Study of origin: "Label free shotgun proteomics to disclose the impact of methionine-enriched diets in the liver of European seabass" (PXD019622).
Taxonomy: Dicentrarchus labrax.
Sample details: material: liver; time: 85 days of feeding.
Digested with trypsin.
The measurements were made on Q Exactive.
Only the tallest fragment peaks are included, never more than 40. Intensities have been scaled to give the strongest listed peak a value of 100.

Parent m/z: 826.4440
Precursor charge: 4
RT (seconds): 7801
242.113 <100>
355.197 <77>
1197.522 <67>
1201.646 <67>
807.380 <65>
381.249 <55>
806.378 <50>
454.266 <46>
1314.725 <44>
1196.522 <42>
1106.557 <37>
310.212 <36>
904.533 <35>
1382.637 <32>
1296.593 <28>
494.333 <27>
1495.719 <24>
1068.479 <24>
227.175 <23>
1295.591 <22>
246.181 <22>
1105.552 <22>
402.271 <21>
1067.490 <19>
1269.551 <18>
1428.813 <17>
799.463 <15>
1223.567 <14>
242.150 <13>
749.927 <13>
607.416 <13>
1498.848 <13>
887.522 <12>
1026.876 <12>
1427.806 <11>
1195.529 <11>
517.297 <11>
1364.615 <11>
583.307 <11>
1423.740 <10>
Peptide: LLSQLQHC[Carbamidomethyl]EESGIPLVAILGEQELKDGVVK
ID confidence: probable
Other candidates: none
Modified residues: carbamidomethylation on C8
Mass error: -3.7 ppm
Intensity explained: 49%
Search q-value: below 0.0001
Protein: histidine--tRNA ligase (hars, A0A8C4DQP7)
Residues: 487-516
Neutral mass: 3301.747 Da
Stretches of unproven order: S3-G12, P14-L15, G20-Q22, E23-K25, G27-V28, V29-K30
Ions assigned: 246.181 y2 | 402.271 y4 | 517.297 y5 | 887.522 y8 | 1201.646 y11 | 1314.725 y12 | 1427.806 y13 | 1498.848 y14 | 749.927 y14++ | 799.463 y15++ | 904.533 y17++ | 227.175 b2 | 1382.637 b12 | 1495.719 b13 | 1364.615 b12-H2O | 310.212 PLV internal | 355.197 SGIP internal | 381.249 GIPL internal | 494.333 PLVAI internal | 607.416 PLVAIL internal | 1428.813 y13 isotope